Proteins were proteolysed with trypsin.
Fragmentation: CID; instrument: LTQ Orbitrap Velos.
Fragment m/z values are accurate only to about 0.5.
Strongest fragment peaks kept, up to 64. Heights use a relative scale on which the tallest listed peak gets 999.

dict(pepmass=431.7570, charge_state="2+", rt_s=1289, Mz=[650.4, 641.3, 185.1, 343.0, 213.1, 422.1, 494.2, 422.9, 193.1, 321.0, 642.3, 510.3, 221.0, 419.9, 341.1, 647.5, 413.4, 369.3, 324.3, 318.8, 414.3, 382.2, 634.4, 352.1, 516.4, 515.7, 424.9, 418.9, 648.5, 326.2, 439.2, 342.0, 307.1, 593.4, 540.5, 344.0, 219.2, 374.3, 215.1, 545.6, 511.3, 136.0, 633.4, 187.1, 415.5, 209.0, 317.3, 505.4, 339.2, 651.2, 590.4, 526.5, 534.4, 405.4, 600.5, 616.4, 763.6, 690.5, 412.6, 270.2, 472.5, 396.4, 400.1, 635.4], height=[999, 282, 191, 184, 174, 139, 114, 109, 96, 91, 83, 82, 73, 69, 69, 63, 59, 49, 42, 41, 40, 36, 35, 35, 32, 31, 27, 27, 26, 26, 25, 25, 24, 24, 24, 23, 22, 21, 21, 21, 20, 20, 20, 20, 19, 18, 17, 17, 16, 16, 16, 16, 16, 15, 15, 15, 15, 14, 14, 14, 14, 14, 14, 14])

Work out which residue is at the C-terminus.
Lysine, K.

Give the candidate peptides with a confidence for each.
VIGVTM[Oxidation]VK - good

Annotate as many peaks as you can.
494.2 y4
593.4 y5 +V
650.4 y6 +G
382.2 y7²⁺ +I
213.1 b2 +VI
369.3 b4 +GV
633.4 y6-NH3
185.1 a2
422.9 parent-H2O²⁺
651.2 y6 M+1

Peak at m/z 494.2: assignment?
m/z 494.2: y4, the last 4 residues (TMVK), charge 1+.

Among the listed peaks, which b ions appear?
b2 and b4.

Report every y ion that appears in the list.
y4, y5, y6 and y7.